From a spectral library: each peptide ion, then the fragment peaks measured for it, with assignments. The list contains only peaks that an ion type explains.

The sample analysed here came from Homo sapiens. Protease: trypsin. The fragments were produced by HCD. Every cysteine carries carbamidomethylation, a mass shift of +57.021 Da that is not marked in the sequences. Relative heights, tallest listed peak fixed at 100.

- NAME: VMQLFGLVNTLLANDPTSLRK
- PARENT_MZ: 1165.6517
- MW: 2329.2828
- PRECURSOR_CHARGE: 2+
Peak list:
	{101.072, 16} = imm Q
	{203.122, 8} = a2
	{231.116, 8} = b2
	{242.150, 8} = internal QL
	{260.107, 10} = internal MQ
	{303.215, 10} = y2
	{359.175, 62} = b3
	{472.260, 27} = b4
	{619.329, 10} = b5
	{676.350, 14} = b6
	{701.431, 100} = y6
	{761.439, 8} = a7
	{789.434, 27} = b7
	{816.460, 11} = y7
	{888.501, 18} = b8
	{930.024, 8} = y17(2+)
	{930.503, 19} = y8
	{1001.538, 40} = y9
	{1042.087, 8} = y19-NH3(2+)
	{1114.622, 32} = y10
	{1157.141, 12} = precursor-NH3(2+)
	{1227.705, 21} = y11
	{1328.753, 17} = y12
	{1425.781, 8} = y13-NH3
	{1442.800, 54} = y13
	{1541.865, 33} = y14
	{1654.952, 10} = y15
	{1711.973, 38} = y16
	{1859.044, 17} = y17
Match confidence: 99%